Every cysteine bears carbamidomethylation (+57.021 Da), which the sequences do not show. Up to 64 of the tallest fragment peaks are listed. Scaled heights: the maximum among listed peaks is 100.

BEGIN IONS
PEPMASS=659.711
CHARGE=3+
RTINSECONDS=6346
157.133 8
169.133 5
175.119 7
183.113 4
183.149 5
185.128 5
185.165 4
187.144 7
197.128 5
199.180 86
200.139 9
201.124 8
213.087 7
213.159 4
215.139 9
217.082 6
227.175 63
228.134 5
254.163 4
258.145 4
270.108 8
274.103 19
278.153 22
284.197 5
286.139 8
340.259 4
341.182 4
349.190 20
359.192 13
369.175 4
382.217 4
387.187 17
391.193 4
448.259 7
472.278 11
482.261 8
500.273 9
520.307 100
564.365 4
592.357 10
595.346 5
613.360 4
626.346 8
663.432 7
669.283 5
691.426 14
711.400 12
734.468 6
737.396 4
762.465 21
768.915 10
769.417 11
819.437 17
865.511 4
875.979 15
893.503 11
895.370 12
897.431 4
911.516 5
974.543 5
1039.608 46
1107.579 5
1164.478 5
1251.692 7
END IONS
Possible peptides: {"LLLTDGLPDPRQPIVAMK": "99%"}
Calculated monoisotopic mass: 1976.1129 Da
Intensity explained: 72%
Cleavages seen: 10 of 17
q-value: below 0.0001
From protein: Bifunctional purine biosynthesis protein PurH (purH, Q5LN38)
Organism: Ruegeria pomeroyi
Observed mass: 1976.111 Da
Labelled peaks: 520.307 -> y9(2+); 199.180 -> a2; 227.175 -> b2; 1039.608 -> y9; 278.153 -> y2; 349.190 -> y3; 274.103 -> internal TDG; 819.437 -> y15(2+); 387.187 -> internal LTDG; 875.979 -> y16(2+); 691.426 -> internal PRQPIV; 711.400 -> y13(2+); 769.417 -> y14(2+)+i; 768.915 -> y14(2+); 592.357 -> internal PRQPI; 215.139 -> internal LT; 286.139 -> internal DGL; 626.346 -> y11(2+); 1251.692 -> y11; 448.259 -> y4; 213.087 -> internal PD; 187.144 -> internal LT-CO; 217.082 -> internal TD; 284.197 -> internal IVA; 197.128 -> internal LT-H2O; 595.346 -> b6-H2O; 185.165 -> internal IV-CO; 254.163 -> internal PR; 340.259 -> b3; 213.159 -> internal IV; 613.360 -> b6; 382.217 -> internal PRQ

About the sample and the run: The study's record names Alteromonas macleodii and Ruegeria pomeroyi DSS-3. Conditions of this sample: strain: DSS-3; material: cells; medium: glucose + acetate. Digestion enzyme: trypsin. The instrument in this experiment was Orbitrap Fusion.